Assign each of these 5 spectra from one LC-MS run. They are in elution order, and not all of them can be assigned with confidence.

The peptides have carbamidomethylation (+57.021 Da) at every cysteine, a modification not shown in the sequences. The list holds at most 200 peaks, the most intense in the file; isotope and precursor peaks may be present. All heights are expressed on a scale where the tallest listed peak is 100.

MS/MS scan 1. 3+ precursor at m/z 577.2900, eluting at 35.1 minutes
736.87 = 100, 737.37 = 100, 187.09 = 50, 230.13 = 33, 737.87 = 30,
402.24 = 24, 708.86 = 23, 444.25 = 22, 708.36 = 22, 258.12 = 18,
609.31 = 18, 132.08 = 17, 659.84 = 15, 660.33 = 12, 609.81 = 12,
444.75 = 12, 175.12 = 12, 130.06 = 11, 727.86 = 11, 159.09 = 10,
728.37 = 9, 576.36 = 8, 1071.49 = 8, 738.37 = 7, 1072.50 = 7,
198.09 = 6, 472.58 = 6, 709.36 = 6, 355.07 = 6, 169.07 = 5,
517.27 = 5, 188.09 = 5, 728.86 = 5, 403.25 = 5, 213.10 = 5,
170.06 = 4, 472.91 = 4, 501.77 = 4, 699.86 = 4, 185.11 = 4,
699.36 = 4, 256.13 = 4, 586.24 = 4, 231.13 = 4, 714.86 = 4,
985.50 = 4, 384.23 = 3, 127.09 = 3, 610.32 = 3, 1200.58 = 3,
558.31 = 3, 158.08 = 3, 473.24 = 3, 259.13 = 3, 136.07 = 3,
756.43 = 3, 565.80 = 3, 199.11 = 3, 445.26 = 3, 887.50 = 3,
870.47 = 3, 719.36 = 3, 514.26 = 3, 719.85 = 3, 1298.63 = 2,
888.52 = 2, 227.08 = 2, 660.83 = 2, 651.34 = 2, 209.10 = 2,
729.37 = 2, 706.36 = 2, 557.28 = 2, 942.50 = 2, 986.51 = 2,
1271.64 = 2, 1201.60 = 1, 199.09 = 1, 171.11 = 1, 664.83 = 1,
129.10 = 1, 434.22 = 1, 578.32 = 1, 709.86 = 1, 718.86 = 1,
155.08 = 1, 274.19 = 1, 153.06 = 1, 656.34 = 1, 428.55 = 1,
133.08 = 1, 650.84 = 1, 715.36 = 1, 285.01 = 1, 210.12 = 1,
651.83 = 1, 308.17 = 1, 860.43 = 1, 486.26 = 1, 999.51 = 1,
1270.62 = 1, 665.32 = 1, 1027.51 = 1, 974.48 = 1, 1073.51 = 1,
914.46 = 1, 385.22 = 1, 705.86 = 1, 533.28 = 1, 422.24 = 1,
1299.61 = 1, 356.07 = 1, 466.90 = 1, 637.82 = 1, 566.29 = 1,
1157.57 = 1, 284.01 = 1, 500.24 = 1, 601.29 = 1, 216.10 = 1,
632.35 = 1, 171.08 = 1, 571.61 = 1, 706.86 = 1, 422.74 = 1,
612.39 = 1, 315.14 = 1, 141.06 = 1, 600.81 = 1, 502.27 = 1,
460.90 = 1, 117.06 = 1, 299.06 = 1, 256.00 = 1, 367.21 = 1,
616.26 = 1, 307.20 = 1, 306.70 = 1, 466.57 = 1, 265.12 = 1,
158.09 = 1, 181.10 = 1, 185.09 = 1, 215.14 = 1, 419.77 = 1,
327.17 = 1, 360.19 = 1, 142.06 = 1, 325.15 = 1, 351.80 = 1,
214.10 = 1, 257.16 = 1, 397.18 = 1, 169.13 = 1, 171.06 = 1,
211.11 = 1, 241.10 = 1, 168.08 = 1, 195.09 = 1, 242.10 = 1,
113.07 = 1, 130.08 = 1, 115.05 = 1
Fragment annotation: 175.12 -> y1, 274.19 -> y2, 402.24 -> y3, 517.27 -> y4, 887.50 -> y7, 444.25 -> y7++, 501.77 -> y8++, 565.80 -> y9++, 609.31 -> y10++, 659.84 -> y11++, 708.36 -> y12++, 472.58 -> y12+++, 736.87 -> y13++, 258.12 -> b2, 315.14 -> b3, 257.16 -> y2-NH3, 384.23 -> y3-H2O, 385.22 -> y3-NH3, 500.24 -> y4-NH3, 656.34 -> y5-NH3, 870.47 -> y7-NH3, 985.50 -> y8-NH3, 557.28 -> y9-NH3++, 1200.58 -> y10-NH3, 699.36 -> y12-H2O++, 727.86 -> y13-H2O++, 230.13 -> a2, 571.61 -> precursor-NH3+++, 127.09 -> int GP-CO, 155.08 -> int GP, 171.11 -> int PT-CO, 181.10 -> int PT-H2O, 198.09 -> int SQ-H2O, 199.11 -> int PT, 215.14 -> int TI, 216.10 -> int SQ, 256.13 -> int GPT, 486.26 -> int DTIR, 159.09 -> immonium W, 199.09 -> int SQ-H2O M+1, 231.13 -> a2 M+1, 259.13 -> b2 M+1, 403.25 -> y3 M+1, 444.75 -> y7++ M+1, 445.26 -> y7++ M+2, 472.91 -> y12+++ M+1, 473.24 -> y12+++ M+2, 502.27 -> y8++ M+1, 566.29 -> y9++ M+1, 609.81 -> y10++ M+1, 610.32 -> y10++ M+2, 660.33 -> y11++ M+1, 660.83 -> y11++ M+2, 699.86 -> y12-H2O++ M+1, 708.86 -> y12++ M+1, 709.36 -> y12++ M+2, 709.86 -> y12++ M+3, 728.37 -> y13-H2O++ M+1, 737.37 -> y13++ M+1, 737.87 -> y13++ M+2, 738.37 -> y13++ M+3, 986.51 -> y8-NH3 M+1
Candidate: AWGPTSQDTIRN[Deamidated]QVR - near certain, 98%
Monoisotopic mass: 1728.8543 Da | Protein: UBX domain-containing protein 6 (UBXN6, Q9BZV1) | Neutral mass: 1728.848 Da | Stretches of unproven order: A1-W2, T9-R11

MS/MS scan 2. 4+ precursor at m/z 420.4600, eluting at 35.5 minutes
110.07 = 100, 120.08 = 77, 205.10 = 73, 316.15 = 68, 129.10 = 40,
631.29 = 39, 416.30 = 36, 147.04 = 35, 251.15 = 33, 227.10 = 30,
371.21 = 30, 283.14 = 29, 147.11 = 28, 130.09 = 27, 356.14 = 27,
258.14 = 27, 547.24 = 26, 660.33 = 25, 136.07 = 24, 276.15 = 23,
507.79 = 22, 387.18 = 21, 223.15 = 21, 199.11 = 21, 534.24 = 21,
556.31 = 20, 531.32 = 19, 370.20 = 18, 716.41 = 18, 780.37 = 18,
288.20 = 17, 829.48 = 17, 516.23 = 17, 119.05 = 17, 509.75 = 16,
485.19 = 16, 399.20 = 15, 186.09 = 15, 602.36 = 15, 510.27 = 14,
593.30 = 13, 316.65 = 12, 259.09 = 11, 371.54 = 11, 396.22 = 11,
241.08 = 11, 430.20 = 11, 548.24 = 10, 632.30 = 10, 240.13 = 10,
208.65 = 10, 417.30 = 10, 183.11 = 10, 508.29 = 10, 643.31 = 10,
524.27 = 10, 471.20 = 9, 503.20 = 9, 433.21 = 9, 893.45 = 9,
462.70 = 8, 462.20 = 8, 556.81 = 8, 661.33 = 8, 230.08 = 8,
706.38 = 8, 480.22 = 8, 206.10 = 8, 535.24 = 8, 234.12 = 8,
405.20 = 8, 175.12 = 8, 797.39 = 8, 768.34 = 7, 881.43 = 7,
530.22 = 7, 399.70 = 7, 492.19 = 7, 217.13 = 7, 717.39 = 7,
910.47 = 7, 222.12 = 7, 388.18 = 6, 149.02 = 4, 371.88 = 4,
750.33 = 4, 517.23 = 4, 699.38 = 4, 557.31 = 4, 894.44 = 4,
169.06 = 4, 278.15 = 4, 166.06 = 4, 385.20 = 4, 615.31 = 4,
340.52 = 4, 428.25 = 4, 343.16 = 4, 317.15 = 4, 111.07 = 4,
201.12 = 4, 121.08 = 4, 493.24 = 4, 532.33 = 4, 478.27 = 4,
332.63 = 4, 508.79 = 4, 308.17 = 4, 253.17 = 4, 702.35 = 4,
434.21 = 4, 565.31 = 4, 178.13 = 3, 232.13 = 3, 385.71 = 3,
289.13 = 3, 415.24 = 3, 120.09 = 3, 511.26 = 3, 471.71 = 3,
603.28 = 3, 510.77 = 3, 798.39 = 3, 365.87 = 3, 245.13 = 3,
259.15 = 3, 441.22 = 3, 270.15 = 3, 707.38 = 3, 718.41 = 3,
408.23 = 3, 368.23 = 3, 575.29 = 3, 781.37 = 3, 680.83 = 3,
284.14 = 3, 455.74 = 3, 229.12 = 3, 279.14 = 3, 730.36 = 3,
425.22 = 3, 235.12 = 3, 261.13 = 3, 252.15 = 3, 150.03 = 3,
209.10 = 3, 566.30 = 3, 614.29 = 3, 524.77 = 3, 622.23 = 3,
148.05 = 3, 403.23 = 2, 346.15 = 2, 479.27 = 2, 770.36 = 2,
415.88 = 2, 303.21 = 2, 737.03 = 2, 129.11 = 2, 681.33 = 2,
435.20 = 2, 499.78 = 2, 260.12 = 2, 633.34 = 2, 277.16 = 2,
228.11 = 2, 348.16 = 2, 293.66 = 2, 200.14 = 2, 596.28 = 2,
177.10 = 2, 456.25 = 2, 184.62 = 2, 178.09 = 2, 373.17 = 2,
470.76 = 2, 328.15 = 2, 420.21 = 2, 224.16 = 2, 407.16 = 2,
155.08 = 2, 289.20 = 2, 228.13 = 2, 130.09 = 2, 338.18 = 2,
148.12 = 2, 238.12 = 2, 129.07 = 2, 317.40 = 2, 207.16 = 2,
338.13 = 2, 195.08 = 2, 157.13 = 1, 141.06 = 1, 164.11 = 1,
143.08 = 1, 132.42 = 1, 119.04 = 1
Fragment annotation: 147.11 -> y1, 276.15 -> y2, 405.20 -> y3, 534.24 -> y4, 631.29 -> y5, 316.15 -> y5++, 768.34 -> y6, 881.43 -> y7, 441.22 -> y7++, 509.75 -> y8++, 680.83 -> y11++, 129.10 -> y1-H2O, 130.09 -> y1-NH3, 258.14 -> y2-H2O, 387.18 -> y3-H2O, 516.23 -> y4-H2O, 750.33 -> y6-H2O, 530.22 -> b4-H2O, 643.31 -> b5-H2O, 780.37 -> b6-H2O, 893.45 -> b7-H2O, 178.09 -> a1, 338.13 -> int PEE-H2O, 356.14 -> int PEE, 478.27 -> int NIHL, 480.22 -> int DNIH, 485.19 -> int PEEE, 110.07 -> immonium H, 136.07 -> immonium Y, 111.07 -> immonium H M+1, 148.12 -> y1 M+1, 259.15 -> y2-H2O M+1, 277.16 -> y2 M+1, 316.65 -> y5++ M+1, 317.15 -> y5++ M+2, 388.18 -> y3-H2O M+1, 517.23 -> y4-H2O M+1, 535.24 -> y4 M+1, 681.33 -> y11++ M+1, 781.37 -> b6-H2O M+1
Candidate: [Acetyl]-YLDNIHLHPEEEK - very likely, 90%
Monoisotopic mass: 1677.7999 Da | Protein: UBX domain-containing protein 6 (UBXN6, Q9BZV1) | Neutral mass: 1677.811 Da | Stretches of unproven order: Y1-L2, D3-I5

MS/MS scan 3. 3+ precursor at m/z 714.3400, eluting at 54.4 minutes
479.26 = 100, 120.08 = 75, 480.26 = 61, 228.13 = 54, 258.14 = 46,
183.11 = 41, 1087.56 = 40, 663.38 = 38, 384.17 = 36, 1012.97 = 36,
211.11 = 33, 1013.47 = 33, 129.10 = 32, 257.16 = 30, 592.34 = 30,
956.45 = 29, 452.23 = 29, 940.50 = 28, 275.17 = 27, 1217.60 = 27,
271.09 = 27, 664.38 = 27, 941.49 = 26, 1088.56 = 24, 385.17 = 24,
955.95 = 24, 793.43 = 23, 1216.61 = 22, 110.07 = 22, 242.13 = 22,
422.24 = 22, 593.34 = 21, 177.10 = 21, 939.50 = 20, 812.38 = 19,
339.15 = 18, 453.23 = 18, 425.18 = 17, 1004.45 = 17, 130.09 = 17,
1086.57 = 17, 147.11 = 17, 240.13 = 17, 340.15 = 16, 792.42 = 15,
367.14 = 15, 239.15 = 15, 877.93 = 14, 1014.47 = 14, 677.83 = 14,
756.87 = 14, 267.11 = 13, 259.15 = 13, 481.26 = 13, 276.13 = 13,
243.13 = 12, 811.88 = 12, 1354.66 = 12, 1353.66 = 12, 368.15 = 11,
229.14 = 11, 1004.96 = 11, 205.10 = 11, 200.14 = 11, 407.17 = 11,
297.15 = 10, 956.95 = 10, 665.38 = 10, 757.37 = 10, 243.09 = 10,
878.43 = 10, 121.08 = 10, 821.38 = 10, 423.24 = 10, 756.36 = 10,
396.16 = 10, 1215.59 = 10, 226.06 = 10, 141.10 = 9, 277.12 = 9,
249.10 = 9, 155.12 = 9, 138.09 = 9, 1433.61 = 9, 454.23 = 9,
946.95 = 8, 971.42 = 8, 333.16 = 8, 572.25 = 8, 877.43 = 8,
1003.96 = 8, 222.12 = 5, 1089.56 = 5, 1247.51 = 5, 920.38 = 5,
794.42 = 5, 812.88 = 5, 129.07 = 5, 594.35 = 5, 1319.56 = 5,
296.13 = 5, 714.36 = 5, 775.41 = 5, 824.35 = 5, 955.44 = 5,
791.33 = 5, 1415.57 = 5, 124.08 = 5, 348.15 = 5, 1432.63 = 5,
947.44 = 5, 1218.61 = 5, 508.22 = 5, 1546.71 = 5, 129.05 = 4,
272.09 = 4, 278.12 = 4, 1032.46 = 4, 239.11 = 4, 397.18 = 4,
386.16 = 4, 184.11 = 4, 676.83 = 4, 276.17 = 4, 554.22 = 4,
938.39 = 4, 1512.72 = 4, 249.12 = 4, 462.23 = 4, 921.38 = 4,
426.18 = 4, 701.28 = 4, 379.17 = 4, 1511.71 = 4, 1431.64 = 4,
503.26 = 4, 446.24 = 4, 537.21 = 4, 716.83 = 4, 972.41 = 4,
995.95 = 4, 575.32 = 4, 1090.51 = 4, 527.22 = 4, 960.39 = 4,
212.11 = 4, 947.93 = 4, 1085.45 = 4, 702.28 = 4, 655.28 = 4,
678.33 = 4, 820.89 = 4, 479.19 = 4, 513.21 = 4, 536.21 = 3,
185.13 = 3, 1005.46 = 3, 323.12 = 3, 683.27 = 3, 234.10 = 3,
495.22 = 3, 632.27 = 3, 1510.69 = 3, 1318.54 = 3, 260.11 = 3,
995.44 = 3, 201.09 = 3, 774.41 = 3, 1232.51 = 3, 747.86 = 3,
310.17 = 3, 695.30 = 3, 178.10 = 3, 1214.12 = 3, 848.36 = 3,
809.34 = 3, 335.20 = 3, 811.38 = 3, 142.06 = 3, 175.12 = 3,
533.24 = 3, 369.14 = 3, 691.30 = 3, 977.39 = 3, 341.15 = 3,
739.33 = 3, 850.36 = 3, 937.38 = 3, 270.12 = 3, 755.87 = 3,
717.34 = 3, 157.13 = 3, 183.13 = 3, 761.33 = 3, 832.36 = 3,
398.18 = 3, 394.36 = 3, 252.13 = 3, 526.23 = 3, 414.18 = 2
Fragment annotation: 147.11 -> y1, 275.17 -> y2, 138.09 -> y2++, 422.24 -> y3, 479.26 -> y4, 240.13 -> y4++, 592.34 -> y5, 663.38 -> y6, 792.42 -> y7, 939.50 -> y8, 1086.57 -> y9, 1215.59 -> y10, 676.83 -> y11++, 755.87 -> y13++, 228.13 -> b2, 739.33 -> b12++, 129.10 -> y1-H2O, 130.09 -> y1-NH3, 257.16 -> y2-H2O, 258.14 -> y2-NH3, 462.23 -> y4-NH3, 575.32 -> y5-NH3, 774.41 -> y7-H2O, 811.38 -> y14-H2O++, 811.88 -> y14-NH3++, 211.11 -> b2-NH3, 200.14 -> a2, 278.12 -> int GTH-H2O, 296.13 -> int GTH, 333.16 -> int GFQ, 348.15 -> int FEA, 396.16 -> int HEF-H2O, 414.18 -> int HEF, 425.18 -> int EGTH, 446.24 -> int IGFQ, 495.22 -> int FFEA, 110.07 -> immonium H, 120.08 -> immonium F, 121.08 -> immonium F M+1, 212.11 -> b2-NH3 M+1, 229.14 -> b2 M+1, 259.15 -> y2-NH3 M+1, 276.17 -> y2 M+1, 423.24 -> y3 M+1, 426.18 -> int EGTH M+1, 480.26 -> y4 M+1, 481.26 -> y4 M+2, 664.38 -> y6 M+1, 665.38 -> y6 M+2, 775.41 -> y7-H2O M+1, 793.43 -> y7 M+1, 812.38 -> y14-NH3++ M+1, 812.88 -> y14-NH3++ M+2
Candidate: INCLEGTHEFFEAIGFQK via the M+1 peak - very likely, 90%
Monoisotopic mass: 2139.0095 Da | Protein: UBX domain-containing protein 6 (UBXN6, Q9BZV1) | Neutral mass: 2139.998 Da (M+1 peak) | Stretches of unproven order: I1-N2, C3-E5, G6-T7

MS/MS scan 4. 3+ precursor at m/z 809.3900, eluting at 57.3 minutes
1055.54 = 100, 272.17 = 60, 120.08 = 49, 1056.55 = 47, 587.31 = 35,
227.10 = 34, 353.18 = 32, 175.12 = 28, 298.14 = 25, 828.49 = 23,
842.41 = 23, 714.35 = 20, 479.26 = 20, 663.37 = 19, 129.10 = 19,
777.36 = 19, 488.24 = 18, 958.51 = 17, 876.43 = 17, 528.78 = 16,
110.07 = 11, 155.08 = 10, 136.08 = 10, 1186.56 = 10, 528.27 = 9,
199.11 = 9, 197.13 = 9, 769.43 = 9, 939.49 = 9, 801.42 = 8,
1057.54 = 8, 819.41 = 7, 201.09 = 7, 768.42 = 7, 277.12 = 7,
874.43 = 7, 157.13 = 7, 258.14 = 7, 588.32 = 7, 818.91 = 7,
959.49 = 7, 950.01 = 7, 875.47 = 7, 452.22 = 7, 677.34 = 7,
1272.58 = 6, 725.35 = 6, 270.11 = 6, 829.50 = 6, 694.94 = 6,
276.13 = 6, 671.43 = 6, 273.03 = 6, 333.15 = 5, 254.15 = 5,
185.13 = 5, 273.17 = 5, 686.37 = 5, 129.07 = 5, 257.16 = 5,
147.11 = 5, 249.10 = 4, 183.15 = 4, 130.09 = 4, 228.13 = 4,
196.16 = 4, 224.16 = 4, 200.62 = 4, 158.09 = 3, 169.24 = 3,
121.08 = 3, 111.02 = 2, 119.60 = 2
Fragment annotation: 175.12 -> y1, 272.17 -> y2, 488.24 -> y4, 587.31 -> y5, 1055.54 -> y10, 528.27 -> y10++, 842.41 -> b8, 158.09 -> y1-NH3, 353.18 -> b3-H2O, 298.14 -> int PEA, 273.17 -> y2 M+1, 528.78 -> y10++ M+1, 588.32 -> y5 M+1, 1056.55 -> y10 M+1
Candidate: ELQAEATVSGSPEAPGTNVVSEPR via the M+1 peak - likely, 75% / ELQAEATVSGSPEAPGTN[Deamidated]VVSEPR - long shot, 10%
Protein: UBX domain-containing protein 6 (UBXN6, Q9BZV1) | Neutral mass: 2425.148 Da (M+1 peak)

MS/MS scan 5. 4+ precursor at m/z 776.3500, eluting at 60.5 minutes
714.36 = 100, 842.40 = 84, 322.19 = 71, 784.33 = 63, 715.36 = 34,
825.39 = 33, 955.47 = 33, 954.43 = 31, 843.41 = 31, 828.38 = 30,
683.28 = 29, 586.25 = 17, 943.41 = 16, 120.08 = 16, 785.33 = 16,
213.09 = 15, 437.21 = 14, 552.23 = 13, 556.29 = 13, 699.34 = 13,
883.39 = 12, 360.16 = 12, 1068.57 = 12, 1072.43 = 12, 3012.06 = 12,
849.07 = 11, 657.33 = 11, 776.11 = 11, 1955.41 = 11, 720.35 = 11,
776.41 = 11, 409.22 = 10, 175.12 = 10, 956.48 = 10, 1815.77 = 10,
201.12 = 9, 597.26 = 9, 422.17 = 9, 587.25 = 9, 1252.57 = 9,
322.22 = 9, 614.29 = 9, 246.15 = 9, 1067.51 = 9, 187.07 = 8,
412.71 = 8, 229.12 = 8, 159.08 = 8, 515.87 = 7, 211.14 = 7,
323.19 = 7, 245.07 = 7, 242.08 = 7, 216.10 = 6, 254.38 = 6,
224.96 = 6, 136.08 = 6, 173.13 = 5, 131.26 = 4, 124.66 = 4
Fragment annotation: 175.12 -> y1, 322.19 -> y2, 437.21 -> y3, 552.23 -> y4, 683.28 -> y5, 784.33 -> y6, 883.39 -> y7, 954.43 -> y8, 1067.51 -> y9, 360.16 -> b3, 120.08 -> immonium F, 323.19 -> y2 M+1, 785.33 -> y6 M+1
Candidate: MDLIDLEDETIDAEVMNSLAVTMDDFR via the M+1 peak - very likely, 85% / MDLIDLEDETIDAEVMN[Deamidated]SLAVTMDDFR - long shot, 5%
Monoisotopic mass: 3100.3927 Da | Protein: Transitional endoplasmic reticulum ATPase (VCP, P55072) | Neutral mass: 3101.371 Da (M+1 peak) | Stretches of unproven order: M1-L3, I4-S18

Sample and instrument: Taxonomy: Homo sapiens. Peptides were generated by digestion with trypsin. Fragmentation mode: HCD.